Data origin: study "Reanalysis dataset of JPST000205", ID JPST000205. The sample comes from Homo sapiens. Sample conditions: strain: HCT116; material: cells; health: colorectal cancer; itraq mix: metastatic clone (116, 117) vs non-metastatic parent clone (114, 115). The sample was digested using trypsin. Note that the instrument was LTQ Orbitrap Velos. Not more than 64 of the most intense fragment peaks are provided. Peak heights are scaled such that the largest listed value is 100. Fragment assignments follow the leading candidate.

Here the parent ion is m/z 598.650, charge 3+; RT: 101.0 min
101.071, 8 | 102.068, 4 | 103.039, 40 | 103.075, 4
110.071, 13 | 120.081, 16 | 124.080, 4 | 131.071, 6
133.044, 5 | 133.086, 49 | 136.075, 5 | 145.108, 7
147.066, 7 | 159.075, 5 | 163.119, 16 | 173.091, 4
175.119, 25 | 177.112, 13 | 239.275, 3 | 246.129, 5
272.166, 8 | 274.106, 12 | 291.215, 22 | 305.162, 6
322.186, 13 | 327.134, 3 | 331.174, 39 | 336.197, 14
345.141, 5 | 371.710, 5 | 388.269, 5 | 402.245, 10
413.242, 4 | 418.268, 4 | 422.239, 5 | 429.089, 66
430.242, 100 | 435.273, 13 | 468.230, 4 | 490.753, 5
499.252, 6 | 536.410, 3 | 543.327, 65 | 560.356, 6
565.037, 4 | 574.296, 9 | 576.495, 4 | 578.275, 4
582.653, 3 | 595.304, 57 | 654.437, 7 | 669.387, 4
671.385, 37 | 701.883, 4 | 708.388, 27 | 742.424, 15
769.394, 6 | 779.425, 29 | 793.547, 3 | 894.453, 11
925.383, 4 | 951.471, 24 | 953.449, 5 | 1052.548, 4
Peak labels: 175.119 -> y1, 322.186 -> y2, 435.273 -> y3, 595.304 -> y4, 708.388 -> y5, 779.425 -> y6, 894.453 -> y7, 951.471 -> y8, 331.174 -> b2, 430.242 -> b3, 543.327 -> b4, 671.385 -> b5, 742.424 -> b6, 305.162 -> y2-NH3, 578.275 -> y4-NH3, 402.245 -> a3, 159.075 -> int. TG, 173.091 -> int. AT, 274.106 -> int. TGD, 345.141 -> int. ATGD, 101.071 -> immonium Q, 120.081 -> immonium F, 133.044 -> immonium C(cam)
Potential peptides: {"(+144.10)-ADVIQATGDAIC(+57.02)IFR": "99%"}
Modifications: an iTRAQ 4-plex tag on the N-terminus and carbamidomethylation on C12; Chemical formula: C75[13C]3H128N21[15N]O24S; Backbone bonds with an ion: 13 of 14; Organism: Homo sapiens; Residues the ladder does not order: A1-D2